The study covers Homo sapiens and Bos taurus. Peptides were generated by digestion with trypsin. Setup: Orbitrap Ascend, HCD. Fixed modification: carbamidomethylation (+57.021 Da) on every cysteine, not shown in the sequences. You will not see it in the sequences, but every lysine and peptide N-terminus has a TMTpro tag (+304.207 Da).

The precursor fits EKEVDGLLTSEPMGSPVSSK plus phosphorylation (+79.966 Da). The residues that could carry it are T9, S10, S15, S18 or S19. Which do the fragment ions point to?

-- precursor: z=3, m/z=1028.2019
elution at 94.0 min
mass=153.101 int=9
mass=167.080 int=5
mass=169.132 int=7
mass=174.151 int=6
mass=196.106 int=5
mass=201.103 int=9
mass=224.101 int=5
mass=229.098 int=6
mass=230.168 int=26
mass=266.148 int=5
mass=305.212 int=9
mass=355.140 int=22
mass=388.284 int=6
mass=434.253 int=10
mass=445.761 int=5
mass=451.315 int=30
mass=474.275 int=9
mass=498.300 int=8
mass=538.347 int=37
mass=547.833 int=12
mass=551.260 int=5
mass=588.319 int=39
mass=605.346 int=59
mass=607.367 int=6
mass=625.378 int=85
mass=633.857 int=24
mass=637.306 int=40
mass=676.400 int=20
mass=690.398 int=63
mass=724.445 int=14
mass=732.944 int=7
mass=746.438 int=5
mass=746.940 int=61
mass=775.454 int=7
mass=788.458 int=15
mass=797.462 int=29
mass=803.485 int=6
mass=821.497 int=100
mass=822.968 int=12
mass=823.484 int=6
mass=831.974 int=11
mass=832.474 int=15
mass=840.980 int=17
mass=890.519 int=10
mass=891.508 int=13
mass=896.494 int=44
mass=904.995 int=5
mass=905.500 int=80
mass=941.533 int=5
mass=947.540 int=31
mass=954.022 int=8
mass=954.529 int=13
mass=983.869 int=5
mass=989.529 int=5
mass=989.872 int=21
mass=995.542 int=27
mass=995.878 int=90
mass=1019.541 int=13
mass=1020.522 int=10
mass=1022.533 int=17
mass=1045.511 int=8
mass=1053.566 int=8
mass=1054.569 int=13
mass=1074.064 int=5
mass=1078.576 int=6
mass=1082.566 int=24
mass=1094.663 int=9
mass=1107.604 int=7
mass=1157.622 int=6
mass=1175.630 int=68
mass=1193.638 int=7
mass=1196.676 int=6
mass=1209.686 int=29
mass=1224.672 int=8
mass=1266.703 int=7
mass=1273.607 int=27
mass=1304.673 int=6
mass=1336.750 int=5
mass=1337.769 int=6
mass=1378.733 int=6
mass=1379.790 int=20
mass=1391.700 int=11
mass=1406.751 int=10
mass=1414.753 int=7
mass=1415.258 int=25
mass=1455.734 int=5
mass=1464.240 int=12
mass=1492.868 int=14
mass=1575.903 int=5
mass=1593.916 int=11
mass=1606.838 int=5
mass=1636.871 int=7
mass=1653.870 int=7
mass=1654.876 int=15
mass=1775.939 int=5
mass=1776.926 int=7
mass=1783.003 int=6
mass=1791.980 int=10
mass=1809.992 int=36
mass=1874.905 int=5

y3 at 625.378, y4 at 724.445 and y5 at 821.497 can be explained by S15 but not by S18. Evidence: y2 at 538.347, y3 at 625.378 and y5 at 821.497. Fits S15. Does not fit S19. ion(s): y9²⁺ at 637.306, b11²⁺ at 905.500 and b11 at 1809.992 | fits: S15 | does not fit: S10. With the modification at S15, the peptide reads EKEVDGLLTSEPMGS[Phospho]PVSSK.

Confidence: 0.99
Peak labels:
821.497	y5
995.878	prec-H3PO4³⁺+i
625.378	y3
905.500	b11²⁺
1175.630	y9-H3PO4
690.398	b7²⁺
746.940	b8²⁺
605.346	b5²⁺
896.494	b11-H2O²⁺
637.306	y9²⁺
588.319	y9-H3PO4²⁺
538.347	y2
1809.992	b11
947.540	y7-H3PO4
451.315	y1
1209.686	b5
797.462	b9²⁺
1273.607	y9
995.542	prec-H3PO4³⁺
633.857	b6²⁺
1082.566	b15-H3PO4²⁺
1379.790	b7
840.980	b10²⁺
1022.533	prec-NH3³⁺
788.458	b9-H2O²⁺
832.474	b10-H2O²⁺+i
1492.868	b8
724.445	y4
954.529	b12²⁺+i
1019.541	b13²⁺
547.833	b4²⁺
1391.700	y11-H3PO4
831.974	b10-H2O²⁺
1593.916	b9
890.519	y6-H3PO4
1791.980	b11-H2O
434.253	b1
474.275	y7-H3PO4²⁺
305.212	whole tag
201.103	internal PM-CO
1094.663	b4
498.300	b3²⁺
954.022	b12²⁺
1045.511	y7
1266.703	b6
1304.673	y10-H3PO4
803.485	y5-H2O
229.098	internal PM
1078.576	y8-H3PO4
607.367	y3-H2O
1575.903	b9-H2O
1775.939	y15-H3PO4
445.761	y6-H3PO4²⁺